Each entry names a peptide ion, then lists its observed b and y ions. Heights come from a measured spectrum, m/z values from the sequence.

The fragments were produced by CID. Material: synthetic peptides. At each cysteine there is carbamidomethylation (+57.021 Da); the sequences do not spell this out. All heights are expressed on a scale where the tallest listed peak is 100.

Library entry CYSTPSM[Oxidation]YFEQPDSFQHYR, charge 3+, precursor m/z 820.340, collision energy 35
(324.101 7) = b(2)
(338.182 1) = y(2)
(411.133 5) = b(3)
(419.204 3) = y(6) 2+
(475.241 3) = y(3)
(476.717 4) = y(7) 2+
(512.181 3) = b(4)
(525.244 11) = y(8) 2+
(589.273 2) = y(9) 2+
(603.300 5) = y(4)
(609.234 1) = b(5)
(653.794 4) = y(10) 2+
(696.266 4) = b(6)
(727.328 7) = y(11) 2+
(750.368 5) = y(5)
(808.860 35) = y(12) 2+
(837.400 5) = y(6)
(843.301 3) = b(7)
(882.378 4) = y(13) 2+
(925.894 8) = y(14) 2+
(952.427 5) = y(7)
(974.420 89) = y(15) 2+
(1006.365 4) = b(8)
(1024.944 32) = y(16) 2+
(1049.480 13) = y(8)
(1061.419 2) = b(17) 2+
(1068.460 100) = y(17) 2+
(1142.951 4) = b(18) 2+
(1149.992 6) = y(18) 2+
(1153.433 2) = b(9)
(1177.538 3) = y(9)
(1282.475 1) = b(10)
(1410.534 2) = b(11)

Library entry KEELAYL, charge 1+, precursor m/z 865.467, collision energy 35
(258.145 3) = b(2)
(295.165 1) = y(2)
(387.187 4) = b(3)
(500.271 8) = b(4)
(571.309 48) = b(5)
(608.329 2) = y(5)
(734.372 100) = b(6)
(737.372 2) = y(6)

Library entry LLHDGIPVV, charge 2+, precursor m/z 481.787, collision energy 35
(217.155 2) = y(2)
(227.175 1) = b(2)
(314.207 44) = y(3)
(364.234 3) = b(3)
(368.703 3) = y(7) 2+
(373.713 34) = b(7) 2+
(423.248 100) = b(8) 2+
(425.245 2) = y(8) 2+
(649.367 61) = b(6)
(736.399 2) = y(7)
(746.420 4) = b(7)
(845.488 28) = b(8)

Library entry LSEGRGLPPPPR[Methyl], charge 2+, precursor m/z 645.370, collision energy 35
(189.135 6) = y(1)
(201.123 1) = b(2)
(286.187 3) = y(2)
(330.166 2) = b(3)
(357.201 2) = b(7) 2+
(383.240 7) = y(3)
(387.187 2) = b(4)
(405.727 15) = b(8) 2+
(452.280 3) = y(8) 2+
(454.253 26) = b(9) 2+
(480.293 100) = y(4)
(502.780 15) = b(10) 2+
(543.289 18) = b(5)
(545.312 9) = y(10) 2+
(551.306 5) = b(11) 2+
(577.346 83) = y(5)
(588.828 5) = y(11) 2+
(600.310 11) = b(6)
(690.430 7) = y(6)
(713.394 44) = b(7)
(747.451 36) = y(7)
(810.447 12) = b(8)
(907.500 10) = b(9)
(1004.552 5) = b(10)
(1101.605 19) = b(11)

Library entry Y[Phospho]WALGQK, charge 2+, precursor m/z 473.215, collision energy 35
(147.113 2) = y(1)
(275.171 1) = y(2)
(332.193 34) = y(3)
(430.116 85) = b(2)
(445.277 24) = y(4)
(501.153 29) = b(3)
(516.314 100) = y(5)
(614.237 16) = b(4)
(671.259 3) = b(5)
(702.393 2) = y(6)
(799.317 10) = b(6)

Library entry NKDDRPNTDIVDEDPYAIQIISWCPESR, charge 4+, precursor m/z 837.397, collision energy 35
(244.627 3) = y(4) 2+
(262.151 8) = y(2)
(314.486 3) = b(8) 3+
(315.154 2) = b(5) 2+
(324.642 2) = y(5) 2+
(358.172 3) = b(3)
(390.523 1) = b(10) 3+
(391.194 6) = y(3)
(417.682 5) = y(6) 2+
(461.198 5) = y(7) 2+
(471.225 7) = b(8) 2+
(473.199 1) = b(4)
(488.246 61) = y(4)
(504.902 2) = b(13) 3+
(517.740 4) = y(8) 2+
(528.739 3) = b(9) 2+
(543.245 3) = b(14) 3+
(574.282 4) = y(9) 2+
(575.596 6) = b(15) 3+
(585.281 4) = b(10) 2+
(629.300 5) = b(5)
(629.950 9) = b(16) 3+
(634.815 9) = b(11) 2+
(638.311 3) = y(10) 2+
(648.277 99) = y(5)
(653.629 17) = b(17) 3+
(691.324 21) = b(18) 3+
(692.329 6) = b(12) 2+
(694.853 4) = y(11) 2+
(726.353 5) = b(6)
(730.372 2) = y(12) 2+
(734.010 25) = b(19) 3+
(756.850 24) = b(13) 2+
(771.705 100) = b(20) 3+
(809.399 53) = b(21) 3+
(811.903 5) = y(13) 2+
(814.363 18) = b(14) 2+
(860.430 3) = y(14) 2+
(862.890 5) = b(15) 2+
(900.436 22) = b(23) 3+
(917.943 8) = y(15) 2+
(921.388 59) = y(7)
(941.444 6) = b(8)
(944.421 26) = b(16) 2+
(953.780 61) = b(24) 3+
(958.796 6) = y(24) 3+
(979.940 47) = b(17) 2+
(982.465 4) = y(16) 2+
(986.131 8) = b(25) 3+
(1029.145 15) = b(26) 3+
(1034.472 54) = y(8)
(1035.480 34) = y(26) 3+
(1036.482 45) = b(18) 2+
(1056.470 11) = b(9)
(1058.156 15) = b(27) 3+
(1078.179 6) = y(27) 3+
(1089.512 4) = y(18) 2+
(1100.511 77) = b(19) 2+
(1146.054 2) = y(19) 2+
(1147.556 15) = y(9)
(1157.053 54) = b(20) 2+
(1169.555 4) = b(10)
(1203.568 4) = y(20) 2+
(1213.595 21) = b(21) 2+
(1254.092 1) = y(21) 2+
(1257.111 19) = b(22) 2+
(1275.615 4) = y(10)
(1350.151 7) = b(23) 2+
(1430.166 3) = b(24) 2+

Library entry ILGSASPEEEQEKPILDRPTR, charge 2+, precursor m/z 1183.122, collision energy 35
(373.219 25) = y(3)
(529.320 75) = y(4)
(741.407 12) = y(12) 2+
(805.928 19) = y(13) 2+
(870.516 12) = y(7)
(918.965 31) = b(17) 2+
(962.492 19) = y(16) 2+
(967.568 25) = y(8)
(998.011 12) = y(17) 2+
(1013.479 12) = b(10)
(1070.037 25) = y(19) 2+
(1095.663 56) = y(9)
(1270.580 19) = b(12)
(1352.765 19) = y(11)
(1398.675 12) = b(13)
(1481.807 12) = y(12)
(1610.850 12) = y(13)
(1836.945 100) = y(15)
(1993.024 12) = b(18)

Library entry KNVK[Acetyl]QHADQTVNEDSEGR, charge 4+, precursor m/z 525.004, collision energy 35
(224.611 1) = y(4) 2+
(232.140 4) = y(2)
(282.125 1) = y(5) 2+
(342.214 1) = b(3)
(346.646 4) = y(6) 2+
(361.183 5) = y(3)
(364.525 1) = b(9) 3+
(389.222 5) = b(6) 2+
(398.207 8) = b(10) 3+
(403.667 36) = y(7) 2+
(431.230 40) = b(11) 3+
(448.215 16) = y(4)
(453.202 2) = y(8) 2+
(469.244 9) = b(12) 3+
(482.254 2) = b(8) 2+
(486.547 2) = y(13) 3+
(503.725 5) = y(9) 2+
(512.319 39) = b(4)
(546.283 6) = b(9) 2+
(550.601 8) = b(14) 3+
(563.242 20) = y(5)
(579.611 5) = b(15) 3+
(596.807 39) = b(10) 2+
(622.626 4) = b(16) 3+
(640.378 1) = b(5)
(646.341 100) = b(11) 2+
(656.972 2) = y(17) 3+
(660.787 1) = y(12) 2+
(692.285 10) = y(6)
(703.363 17) = b(12) 2+
(767.884 6) = b(13) 2+
(806.328 48) = y(7)
(825.398 2) = b(14) 2+

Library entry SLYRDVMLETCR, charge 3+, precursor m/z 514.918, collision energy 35
(175.119 6) = y(1)
(201.123 11) = b(2)
(218.602 4) = y(3) 2+
(283.124 5) = y(4) 2+
(318.161 1) = b(5) 2+
(335.150 10) = y(2)
(339.666 49) = y(5) 2+
(367.695 15) = b(6) 2+
(405.186 19) = y(6) 2+
(433.215 46) = b(7) 2+
(436.197 65) = y(3)
(454.720 2) = y(7) 2+
(489.758 100) = b(8) 2+
(520.288 3) = b(4)
(554.279 29) = b(9) 2+
(565.240 100) = y(4)
(590.284 4) = y(9) 2+
(604.803 9) = b(10) 2+
(635.315 2) = b(5)
(671.816 80) = y(10) 2+
(678.324 55) = y(5)
(684.818 1) = b(11) 2+
(728.358 3) = y(11) 2+
(734.383 29) = b(6)
(809.364 12) = y(6)
(865.424 54) = b(7)
(978.508 8) = b(8)

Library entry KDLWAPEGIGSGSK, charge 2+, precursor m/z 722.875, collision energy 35
(244.129 5) = b(2)
(291.166 1) = y(3)
(357.213 6) = b(3)
(378.198 1) = y(4)
(416.214 5) = y(9) 2+
(435.220 8) = y(5)
(543.293 11) = b(4)
(544.772 3) = y(11) 2+
(548.304 3) = y(6)
(601.314 1) = y(12) 2+
(605.325 11) = y(7)
(606.306 2) = b(12) 2+
(614.330 32) = b(5)
(649.822 2) = b(13) 2+
(658.828 3) = y(13) 2+
(711.382 5) = b(6)
(734.368 2) = y(8)
(831.421 100) = y(9)
(840.425 6) = b(7)
(897.446 2) = b(8)
(902.458 59) = y(10)
(1010.531 9) = b(9)
(1067.552 2) = b(10)
(1088.537 23) = y(11)
(1154.584 2) = b(11)
(1201.621 13) = y(12)
(1211.605 2) = b(12)
(1298.638 3) = b(13)
(1316.648 20) = y(13)